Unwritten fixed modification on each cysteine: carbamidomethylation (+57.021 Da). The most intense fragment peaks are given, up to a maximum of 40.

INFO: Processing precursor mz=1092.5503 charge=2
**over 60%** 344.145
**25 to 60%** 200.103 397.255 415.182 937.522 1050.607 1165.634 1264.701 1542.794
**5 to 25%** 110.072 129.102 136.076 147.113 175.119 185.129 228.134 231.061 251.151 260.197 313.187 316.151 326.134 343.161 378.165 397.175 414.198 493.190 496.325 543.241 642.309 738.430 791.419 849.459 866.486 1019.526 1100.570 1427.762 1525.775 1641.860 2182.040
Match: DDIAQVDYVDLAQNQVHLK, probability 99%
PTMs: none | Elemental formula: C95H150N26O33 | Precursor error: +0.1 ppm | Share of listed intensity explained: 93% | Cleavages seen: 16 of 18 | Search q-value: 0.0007 | Neutral mass: 2183.086 Da | Order not shown by the fragments: N14-Q15
Peak annotations:
- y1, 147.113
- y2, 260.197
- y3, 397.255
- y4, 496.325
- y6, 738.430
- y7, 866.486
- y8, 937.522
- y9, 1050.607
- y10, 1165.634
- y11, 1264.701
- y12, 1427.762
- y13, 1542.794
- y14, 1641.860
- b2, 231.061
- b3, 344.145
- b4, 415.182
- b5, 543.241
- b6, 642.309
- y1-H2O, 129.102
- y7-NH3, 849.459
- y13-NH3, 1525.775
- b3-H2O, 326.134
- b4-H2O, 397.175
- a3, 316.151
- int. IA, 185.129
- int. AQ, 200.103
- int. QV, 228.134
- int. HL, 251.151
- int. IAQ, 313.187
- int. QVD, 343.161
- int. VDY, 378.165
- int. AQVD, 414.198
- int. DYVD, 493.190
- imm H, 110.072
- imm Y, 136.076

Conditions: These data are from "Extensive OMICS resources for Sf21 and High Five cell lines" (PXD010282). Species listed for the study: Spodoptera frugiperda and Trichoplusia ni. The digestion used trypsin. Fragment peaks have been charge-reduced to 1+ wherever their charge could be determined.